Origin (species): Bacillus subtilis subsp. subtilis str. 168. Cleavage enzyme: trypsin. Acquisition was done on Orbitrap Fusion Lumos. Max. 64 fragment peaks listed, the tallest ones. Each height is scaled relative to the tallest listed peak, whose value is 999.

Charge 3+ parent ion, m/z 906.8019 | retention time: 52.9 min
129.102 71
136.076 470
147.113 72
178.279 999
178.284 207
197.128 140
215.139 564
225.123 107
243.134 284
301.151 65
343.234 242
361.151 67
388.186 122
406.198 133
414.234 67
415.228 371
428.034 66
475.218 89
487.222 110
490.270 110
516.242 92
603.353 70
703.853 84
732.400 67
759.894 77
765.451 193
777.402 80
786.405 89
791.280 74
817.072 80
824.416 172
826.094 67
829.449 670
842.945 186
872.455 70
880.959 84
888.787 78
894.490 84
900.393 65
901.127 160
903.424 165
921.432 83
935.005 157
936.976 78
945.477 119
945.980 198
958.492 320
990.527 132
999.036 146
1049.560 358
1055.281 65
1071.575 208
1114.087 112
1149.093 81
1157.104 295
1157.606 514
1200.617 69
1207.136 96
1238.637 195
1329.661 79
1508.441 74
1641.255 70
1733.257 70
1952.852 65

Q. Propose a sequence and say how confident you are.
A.
1. ELYSQTQAILNKEEIEPEIM[Oxidation]PVK (prob. 99%)

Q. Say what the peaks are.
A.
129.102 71 y1-H2O
136.076 470 Y immonium
147.113 72 y1
178.279 999 ?
178.284 207 ?
197.128 140 int(PV)
215.139 564 a2
225.123 107 b2-H2O
243.134 284 b2
301.151 65 int(TQA)
343.234 242 y3
361.151 67 ?
388.186 122 b3-H2O
406.198 133 b3
414.234 67 int(TQAI)
415.228 371 y7++
428.034 66 ?
475.218 89 b4-H2O
487.222 110 int(PEIM[Oxidation])
490.270 110 y4
516.242 92 ?
603.353 70 y5
703.853 84 ?
732.400 67 y6
759.894 77 b13++
765.451 193 y7-CH4SO
777.402 80 y13-H2O++
786.405 89 y13++
791.280 74 ?
817.072 80 ?
824.416 172 b14++
826.094 67 y21+++
829.449 670 y7
842.945 186 y14++
872.455 70 ?
880.959 84 b15++
888.787 78 ?
894.490 84 y8-CH4SO
900.393 65 ?
901.127 160 p-NH3+++
903.424 165 b8-H2O
921.432 83 b8
935.005 157 y16++
936.976 78 ?
945.477 119 b16++
945.980 198 b16++ iso1
958.492 320 y8
990.527 132 y17-NH3++
999.036 146 y17++
1049.560 358 y18++
1055.281 65 ?
1071.575 208 y9
1114.087 112 ?
1149.093 81 ?
1157.104 295 y20++
1157.606 514 y20++ iso1
1200.617 69 y10
1207.136 96 ?
1238.637 195 y21++
1329.661 79 y11
1508.441 74 ?
1641.255 70 ?
1733.257 70 ?
1952.852 65 ?